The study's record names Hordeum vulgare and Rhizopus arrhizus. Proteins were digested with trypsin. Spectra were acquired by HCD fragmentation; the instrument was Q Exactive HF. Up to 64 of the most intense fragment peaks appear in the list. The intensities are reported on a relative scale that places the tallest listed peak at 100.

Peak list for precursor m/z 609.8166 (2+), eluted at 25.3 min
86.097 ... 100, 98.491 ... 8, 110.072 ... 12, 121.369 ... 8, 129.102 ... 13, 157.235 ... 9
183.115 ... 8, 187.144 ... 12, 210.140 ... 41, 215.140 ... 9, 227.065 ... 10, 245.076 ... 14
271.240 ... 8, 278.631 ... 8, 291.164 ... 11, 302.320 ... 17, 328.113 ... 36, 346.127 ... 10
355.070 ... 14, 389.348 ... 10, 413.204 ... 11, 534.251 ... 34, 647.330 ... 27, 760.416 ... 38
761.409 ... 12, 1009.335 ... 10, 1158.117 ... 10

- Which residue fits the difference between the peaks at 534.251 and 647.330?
  Spacing 113.079 -> leucine or isoleucine (L/I), residue mass 113.084.

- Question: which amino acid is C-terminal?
  Lysine, symbol K.

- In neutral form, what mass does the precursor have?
  Multiplying (m/z − 1.00728) by 2 gives a neutral mass of 1217.619 Da.

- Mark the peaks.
  291.164 -> y3, 534.251 -> y6, 647.330 -> y7, 760.416 -> y8, 245.076 -> b2, 346.127 -> b3, 129.102 -> y1-H2O, 227.065 -> b2-H2O, 328.113 -> b3-H2O, 187.144 -> int(TI-CO), 215.140 -> int(TI), 86.097 -> Imm-L/I

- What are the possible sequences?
  EDTIILN(deam)GAGSK - 95%

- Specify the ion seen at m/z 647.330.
  Assignment for m/z 647.330: y7, i.e. the last 7 residues (LNGAGSK), charge 1+.

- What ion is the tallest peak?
  The ion observed at m/z 86.097 is Imm-L/I. It represents the immonium ion of leucine or isoleucine.

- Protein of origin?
  Uncharacterized protein (G6F64_003060, A0A9P6XF40, Rhizopus oryzae), residues 350 to 361 (not unique: other genes encoding it, 3).

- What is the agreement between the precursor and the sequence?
  theoretical_mz=609.8143; error=+3.9 ppm.